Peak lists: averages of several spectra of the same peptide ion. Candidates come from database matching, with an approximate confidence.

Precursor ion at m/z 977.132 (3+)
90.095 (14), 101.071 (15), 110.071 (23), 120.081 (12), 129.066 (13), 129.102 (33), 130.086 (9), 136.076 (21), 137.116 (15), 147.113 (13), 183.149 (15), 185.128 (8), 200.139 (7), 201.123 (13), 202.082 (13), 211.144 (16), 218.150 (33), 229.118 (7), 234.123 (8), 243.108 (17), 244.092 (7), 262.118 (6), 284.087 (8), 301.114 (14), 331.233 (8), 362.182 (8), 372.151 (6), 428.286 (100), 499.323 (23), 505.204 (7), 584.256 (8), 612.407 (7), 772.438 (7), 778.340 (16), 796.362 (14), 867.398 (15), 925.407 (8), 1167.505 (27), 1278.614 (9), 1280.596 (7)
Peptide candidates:
#1 GANFDKYAGQDIVSNASCTTNC(+57.02)LAPLAK (firm)
Bonds covered: 15 of 27 | Protein: Glyceraldehyde-3-phosphate dehydrogenase A (gapA, P0A9B2) | Residues: 133-160 | Species: Escherichia coli | Residues whose order the peaks leave open: G1-A2, F4-D5, K6-Y7, G9-D11, V13-A16, S17-N21
Peak labels:
y1 147.113
y2 218.150
y3 331.233
y4 428.286
y5 499.323
y6 612.407
y7 772.438
y12 1278.614
b2 129.066
b3 243.108
b5 505.204
b7 796.362
b8 867.398
b11 1167.505
b11(2+) 584.256
b12 1280.596
y1-H2O 129.102
y1-NH3 130.086
y2-H2O 200.139
y2-NH3 201.123
a2 101.071
int(PL-CO) 183.149
int(LA) 185.128
int(SN) 202.082
int(PL) 211.144
int(DI) 229.118
int(NF-CO) 234.123
int(QD) 244.092
int(NF) 262.118
int(GQD) 301.114
int(AGQD) 372.151
immonium F 120.081
immonium Y 136.076

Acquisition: The analysed material came from Escherichia coli. Fragmentation | HCD.